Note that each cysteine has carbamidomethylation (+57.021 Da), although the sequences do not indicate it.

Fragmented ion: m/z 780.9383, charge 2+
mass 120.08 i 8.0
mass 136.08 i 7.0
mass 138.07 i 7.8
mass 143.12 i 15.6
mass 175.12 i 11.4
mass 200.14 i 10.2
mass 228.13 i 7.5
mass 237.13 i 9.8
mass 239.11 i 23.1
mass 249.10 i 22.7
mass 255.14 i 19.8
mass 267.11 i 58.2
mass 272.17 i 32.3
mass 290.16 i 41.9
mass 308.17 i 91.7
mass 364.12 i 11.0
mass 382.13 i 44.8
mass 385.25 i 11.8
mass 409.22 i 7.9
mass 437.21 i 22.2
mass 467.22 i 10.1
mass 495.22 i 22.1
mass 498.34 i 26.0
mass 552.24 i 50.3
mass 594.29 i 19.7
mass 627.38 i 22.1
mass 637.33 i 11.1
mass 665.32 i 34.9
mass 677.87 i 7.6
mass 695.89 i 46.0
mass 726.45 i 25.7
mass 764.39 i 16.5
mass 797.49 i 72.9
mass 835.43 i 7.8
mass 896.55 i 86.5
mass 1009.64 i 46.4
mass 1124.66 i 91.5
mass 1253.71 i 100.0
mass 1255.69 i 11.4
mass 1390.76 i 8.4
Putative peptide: AVHEDIVAVELLPR, probability 0.99
PTMs: none; Calculated mass: 1559.8671 Da; Precursor error: -3.3 ppm; Intensity explained: 92%; Cleavages seen: 12 of 13; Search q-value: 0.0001; Protein's organism: Mus musculus; Precursor neutral mass: 1559.862 Da
Fragment annotation: 143.12 a2, 175.12 y1, 237.13 internal VH, 239.11 internal HE-CO, 249.10 internal HE-H2O, 255.14 y2-NH3, 267.11 internal HE, 272.17 y2, 290.16 b3-H2O, 308.17 b3, 364.12 internal HED-H2O, 382.13 internal HED, 385.25 y3, 409.22 a4, 437.21 b4, 495.22 internal HEDI, 498.34 y4, 552.24 b5, 627.38 y5, 637.33 a6, 665.32 b6, 695.89 y12 2+, 726.45 y6, 764.39 b7, 797.49 y7, 835.43 b8, 896.55 y8, 1009.64 y9, 1124.66 y10, 1253.71 y11, 1390.76 y12

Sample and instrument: The specimen is from Mus musculus. The sample: material: male germ cells; fraction: fraction 2. For digestion, trypsin was used. How were the spectra acquired? On Q Exactive HF, using HCD.